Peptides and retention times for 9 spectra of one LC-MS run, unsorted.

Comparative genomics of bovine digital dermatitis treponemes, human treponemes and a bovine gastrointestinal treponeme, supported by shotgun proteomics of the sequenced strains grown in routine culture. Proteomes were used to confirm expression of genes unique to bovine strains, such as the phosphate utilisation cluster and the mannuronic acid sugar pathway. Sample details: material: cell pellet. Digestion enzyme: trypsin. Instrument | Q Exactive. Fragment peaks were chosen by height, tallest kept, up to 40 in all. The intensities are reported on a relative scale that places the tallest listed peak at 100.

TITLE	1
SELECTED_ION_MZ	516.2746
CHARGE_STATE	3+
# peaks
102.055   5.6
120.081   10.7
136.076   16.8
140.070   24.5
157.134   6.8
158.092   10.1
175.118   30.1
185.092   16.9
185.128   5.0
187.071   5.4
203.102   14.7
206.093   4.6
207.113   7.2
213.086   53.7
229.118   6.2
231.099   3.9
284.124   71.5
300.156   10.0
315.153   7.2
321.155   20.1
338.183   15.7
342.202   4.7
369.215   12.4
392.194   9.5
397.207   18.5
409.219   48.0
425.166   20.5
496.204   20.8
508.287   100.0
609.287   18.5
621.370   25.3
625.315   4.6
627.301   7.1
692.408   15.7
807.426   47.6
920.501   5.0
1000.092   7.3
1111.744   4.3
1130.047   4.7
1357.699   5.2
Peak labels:
* 508.29 = y4+
* 284.12 = int. PDA
* 213.09 = b2-H2O+
* 409.22 = y3+
* 807.43 = y7+
* 175.12 = y1+
* 621.37 = y5+
* 496.20 = b5-H2O+
* 425.17 = b4-H2O+
* 321.16 = y2-NH3+
* 397.21 = int. PDAL
* 609.29 = b6-H2O+
* 136.08 = immonium Y
* 692.41 = y6+
* 338.18 = y2+
* 203.10 = a2+
* 158.09 = y1-NH3+
* 300.16 = a3+
* 392.19 = y3-NH3+
* 627.30 = b6+
* 157.13 = int. AL-CO
* 229.12 = int. ID
* 102.06 = a1+
* 187.07 = int. DA
* 185.13 = int. AL
* 342.20 = int. LID
* 625.32 = int. PDALID
* 231.10 = b2+
Assignment: ETPDALIDAIVAYR 0.99
Retention time: 78.2 min

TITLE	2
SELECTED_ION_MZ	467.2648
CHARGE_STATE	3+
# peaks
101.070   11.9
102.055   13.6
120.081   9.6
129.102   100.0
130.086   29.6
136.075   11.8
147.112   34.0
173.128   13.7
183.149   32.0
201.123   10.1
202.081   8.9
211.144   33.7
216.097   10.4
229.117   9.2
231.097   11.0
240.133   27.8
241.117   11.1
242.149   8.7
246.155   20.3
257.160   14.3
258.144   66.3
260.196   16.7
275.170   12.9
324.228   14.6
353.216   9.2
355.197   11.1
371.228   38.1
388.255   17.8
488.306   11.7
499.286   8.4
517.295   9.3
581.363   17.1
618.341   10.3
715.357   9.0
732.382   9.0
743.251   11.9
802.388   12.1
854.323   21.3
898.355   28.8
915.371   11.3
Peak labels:
* 129.10 = y1-H2O+
* 258.14 = b2+
* 371.23 = y3-NH3+
* 147.11 = y1+
* 211.14 = int. PL
* 183.15 = int. PL-CO
* 130.09 = y1-NH3+
* 240.13 = b2-H2O+
* 388.26 = y3+
* 581.36 = b5+
* 324.23 = int. PLL
* 257.16 = y2-H2O+
* 173.13 = int. LS-CO
* 102.06 = immonium E
* 275.17 = y2+
* 802.39 = y7-NH3+
* 101.07 = immonium Q
* 241.12 = b2-NH3+
* 355.20 = b3+
* 231.10 = int. TE
* 216.10 = int. NT
* 618.34 = y5+
* 201.12 = int. LS
* 517.30 = y4+
* 732.38 = y6+
* 715.36 = y6-NH3+
* 202.08 = int. SN
* 242.15 = int. LQ
* 499.29 = y4-H2O+
Assignment: KEPLLSNTELQK 0.99
Retention time: 35.8 min

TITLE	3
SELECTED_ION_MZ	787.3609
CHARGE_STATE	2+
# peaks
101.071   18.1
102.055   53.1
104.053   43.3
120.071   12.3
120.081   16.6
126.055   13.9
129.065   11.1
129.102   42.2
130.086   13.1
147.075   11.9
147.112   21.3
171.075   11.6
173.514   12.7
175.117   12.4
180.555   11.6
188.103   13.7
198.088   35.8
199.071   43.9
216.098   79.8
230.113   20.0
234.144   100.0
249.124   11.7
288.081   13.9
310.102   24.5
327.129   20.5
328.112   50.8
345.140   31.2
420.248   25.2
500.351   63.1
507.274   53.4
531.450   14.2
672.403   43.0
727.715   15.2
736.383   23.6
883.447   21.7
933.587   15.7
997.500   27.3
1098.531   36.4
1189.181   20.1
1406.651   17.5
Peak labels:
* 234.14 = y2+
* 216.10 = b2+
* 507.27 = y5+
* 102.06 = immonium E
* 328.11 = b3-NH3+
* 199.07 = b2-NH3+
* 104.05 = immonium M
* 129.10 = y1-H2O+
* 1098.53 = y10+
* 198.09 = b2-H2O+
* 345.14 = b3+
* 997.50 = y9+
* 420.25 = y4+
* 736.38 = y7+
* 883.45 = y8+
* 147.11 = y1+
* 327.13 = b3-H2O+
* 230.11 = int. TQ
* 101.07 = a1+
* 120.08 = immonium F
* 188.10 = a2+
* 130.09 = y1-NH3+
* 249.12 = int. FT
Assignment: QSEMTNFTQSSVSK 0.99
Retention time: 38.9 min

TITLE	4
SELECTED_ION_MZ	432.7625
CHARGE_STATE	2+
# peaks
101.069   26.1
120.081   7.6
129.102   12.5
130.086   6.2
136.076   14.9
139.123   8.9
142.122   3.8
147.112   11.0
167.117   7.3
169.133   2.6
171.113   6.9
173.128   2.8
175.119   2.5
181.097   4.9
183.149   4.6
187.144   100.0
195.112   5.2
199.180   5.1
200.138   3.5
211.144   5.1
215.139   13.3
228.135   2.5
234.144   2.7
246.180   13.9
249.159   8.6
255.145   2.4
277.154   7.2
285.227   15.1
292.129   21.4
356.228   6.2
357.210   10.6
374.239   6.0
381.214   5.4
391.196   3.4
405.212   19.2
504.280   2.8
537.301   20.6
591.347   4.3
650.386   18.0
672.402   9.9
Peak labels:
* 187.14 = a2+
* 292.13 = int. YQ
* 537.30 = y4+
* 405.21 = int. IYQ
* 650.39 = y5+
* 136.08 = immonium Y
* 246.18 = y2+
* 215.14 = b2+
* 129.10 = y1-H2O+
* 147.11 = y1+
* 357.21 = y3-NH3+
* 249.16 = int. IY-CO
* 277.15 = int. IY
* 130.09 = y1-NH3+
* 356.23 = y3-H2O+
* 374.24 = y3+
* 200.14 = int. QV-CO
* 391.20 = int. YQV
* 504.28 = int. IYQV
* 228.14 = int. QV
Assignment: TLIYQVK 0.99
Retention time: 40.5 min

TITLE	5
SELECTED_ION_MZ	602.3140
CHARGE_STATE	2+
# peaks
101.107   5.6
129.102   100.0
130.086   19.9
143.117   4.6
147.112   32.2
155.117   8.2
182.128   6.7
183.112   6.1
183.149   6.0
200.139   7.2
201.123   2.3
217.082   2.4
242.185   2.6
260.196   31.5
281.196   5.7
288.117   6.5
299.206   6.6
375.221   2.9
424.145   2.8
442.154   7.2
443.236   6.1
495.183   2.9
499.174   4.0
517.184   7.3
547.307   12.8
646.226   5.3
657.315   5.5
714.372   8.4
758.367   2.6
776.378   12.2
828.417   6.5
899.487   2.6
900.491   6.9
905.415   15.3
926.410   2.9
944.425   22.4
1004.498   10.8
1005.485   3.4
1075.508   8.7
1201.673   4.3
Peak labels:
* 129.10 = y1-H2O+
* 147.11 = y1+
* 260.20 = y2+
* 944.43 = b10+
* 130.09 = y1-NH3+
* 905.42 = y9+
* 547.31 = y5+
* 776.38 = y8+
* 1004.50 = y10+
* 1075.51 = y11+
* 200.14 = b2+
* 182.13 = b2-H2O+
* 299.21 = b3+
* 288.12 = int. DTA
* 183.11 = b2-NH3+
* 281.20 = b3-H2O+
* 101.11 = a1+
* 657.32 = b7+
* 375.22 = y3+
* 926.41 = b10-H2O+
* 758.37 = b8+
* 242.19 = y2-H2O+
* 217.08 = int. DT
Assignment: KAVEGGDTADIK 0.99
Retention time: 21.1 min

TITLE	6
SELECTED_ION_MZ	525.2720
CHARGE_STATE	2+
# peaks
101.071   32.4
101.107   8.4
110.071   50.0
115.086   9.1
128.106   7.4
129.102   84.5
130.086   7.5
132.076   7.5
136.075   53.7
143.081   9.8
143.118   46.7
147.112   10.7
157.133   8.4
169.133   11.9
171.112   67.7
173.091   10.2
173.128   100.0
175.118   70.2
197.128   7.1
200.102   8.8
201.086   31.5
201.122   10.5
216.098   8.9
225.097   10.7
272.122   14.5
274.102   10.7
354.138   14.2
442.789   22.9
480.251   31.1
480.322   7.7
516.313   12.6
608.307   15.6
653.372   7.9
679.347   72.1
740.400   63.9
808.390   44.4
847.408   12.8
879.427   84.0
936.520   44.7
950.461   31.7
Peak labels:
* 879.43 = y8+
* 679.35 = y6+
* 175.12 = y1+
* 171.11 = b2+
* 136.08 = immonium Y
* 143.12 = a2+
* 808.39 = y7+
* 101.07 = immonium Q
* 950.46 = y9+
* 201.09 = int. AE
* 480.25 = y4+
* 608.31 = y5+
* 272.12 = int. AAE
* 173.09 = int. AE-CO
* 143.08 = int. AA
* 115.09 = int. AA-CO
* 200.10 = int. AQ
Assignment: VAAEAQAAYR 0.99
Probably mixed in: KYTNQPVSHELVR, 3+, precursor 524.28. Ions: y4+ 516.31, y5+ 653.37, y6+ 740.40, y8+ 936.52
Retention time: 26.4 min

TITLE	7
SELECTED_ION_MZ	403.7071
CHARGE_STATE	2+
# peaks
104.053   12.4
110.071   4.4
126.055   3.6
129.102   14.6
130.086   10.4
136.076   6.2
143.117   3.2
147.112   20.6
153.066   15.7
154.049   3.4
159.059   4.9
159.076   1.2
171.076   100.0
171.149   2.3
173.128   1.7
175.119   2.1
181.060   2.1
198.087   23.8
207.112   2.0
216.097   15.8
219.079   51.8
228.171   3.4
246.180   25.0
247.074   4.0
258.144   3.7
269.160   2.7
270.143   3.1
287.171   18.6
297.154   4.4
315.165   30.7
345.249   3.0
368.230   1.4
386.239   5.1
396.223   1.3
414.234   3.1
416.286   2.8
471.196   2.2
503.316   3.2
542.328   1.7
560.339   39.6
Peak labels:
* 219.08 = a2+
* 560.34 = y6+
* 315.17 = int. GSAV
* 246.18 = y2+
* 198.09 = int. GSA-H2O
* 147.11 = y1+
* 216.10 = int. GSA
* 129.10 = y1-H2O+
* 104.05 = immonium M
* 130.09 = y1-NH3+
* 247.07 = b2+
* 258.14 = int. SAV
* 228.17 = y2-H2O+
* 503.32 = y5+
* 345.25 = y3+
* 416.29 = y4+
* 542.33 = y6-H2O+
Assignment: DMGSAVVK 0.99
Retention time: 30.1 min

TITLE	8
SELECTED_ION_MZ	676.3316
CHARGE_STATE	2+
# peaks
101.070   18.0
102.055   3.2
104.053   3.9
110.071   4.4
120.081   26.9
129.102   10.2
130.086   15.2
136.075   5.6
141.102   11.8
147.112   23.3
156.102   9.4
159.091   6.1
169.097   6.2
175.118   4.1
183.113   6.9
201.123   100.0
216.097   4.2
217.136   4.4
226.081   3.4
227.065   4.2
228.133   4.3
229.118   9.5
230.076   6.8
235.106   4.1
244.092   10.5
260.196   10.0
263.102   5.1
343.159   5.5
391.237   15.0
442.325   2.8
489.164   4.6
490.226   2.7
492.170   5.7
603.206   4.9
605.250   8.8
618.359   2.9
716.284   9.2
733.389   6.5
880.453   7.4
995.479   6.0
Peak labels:
* 201.12 = a2+
* 120.08 = immonium F
* 147.11 = y1+
* 101.07 = immonium Q
* 130.09 = y1-NH3+
* 391.24 = y3+
* 244.09 = int. QD
* 129.10 = y1-H2O+
* 260.20 = y2+
* 229.12 = b2+
* 716.28 = b6-H2O+
* 880.45 = y7+
* 230.08 = int. DN
* 733.39 = y6+
* 995.48 = y8+
* 492.17 = int. DFDN
* 343.16 = int. DNI
* 263.10 = int. DF
* 228.13 = int. NI
* 216.10 = int. QD-CO
* 235.11 = int. DF-CO
* 104.05 = immonium M
* 618.36 = y5+
* 490.23 = int. FDNI
Assignment: DIQDFDNIMIK 0.99
Retention time: 66.1 min

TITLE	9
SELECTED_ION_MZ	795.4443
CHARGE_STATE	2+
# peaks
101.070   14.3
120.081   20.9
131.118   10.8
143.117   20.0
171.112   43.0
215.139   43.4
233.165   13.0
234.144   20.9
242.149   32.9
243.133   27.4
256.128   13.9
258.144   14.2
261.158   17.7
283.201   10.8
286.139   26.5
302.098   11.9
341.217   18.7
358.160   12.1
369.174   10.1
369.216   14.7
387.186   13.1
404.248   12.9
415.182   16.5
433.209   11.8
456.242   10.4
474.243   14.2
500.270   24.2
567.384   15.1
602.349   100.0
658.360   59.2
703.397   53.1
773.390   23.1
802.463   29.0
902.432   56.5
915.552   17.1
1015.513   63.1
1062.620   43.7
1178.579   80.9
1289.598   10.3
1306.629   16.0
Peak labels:
* 602.35 = y6+
* 703.40 = y7+
* 1062.62 = y10+
* 215.14 = a2+
* 802.46 = y8+
* 243.13 = b2+
* 286.14 = int. DGI
* 234.14 = y2+
* 120.08 = immonium F
* 915.55 = y9+
* 415.18 = b4+
* 258.14 = int. GIS
* 256.13 = int. PTG
* 387.19 = a4+
* 404.25 = y4+
* 358.16 = b3+
* 302.10 = int. EDG
* 433.21 = int. DGIF
* 456.24 = int. PTGIS
Assignment: LEDGIFLVTPTGISK 0.99
Probably mixed in: VALQYIEDALNQGR, 2+, precursor 795.42. Ions: b2+ 171.11, y4+ 474.24, y6+ 658.36, y7+ 773.39, y8+ 902.43, y9+ 1015.51, y10+ 1178.58, y11+ 1306.63
Retention time: 67.3 min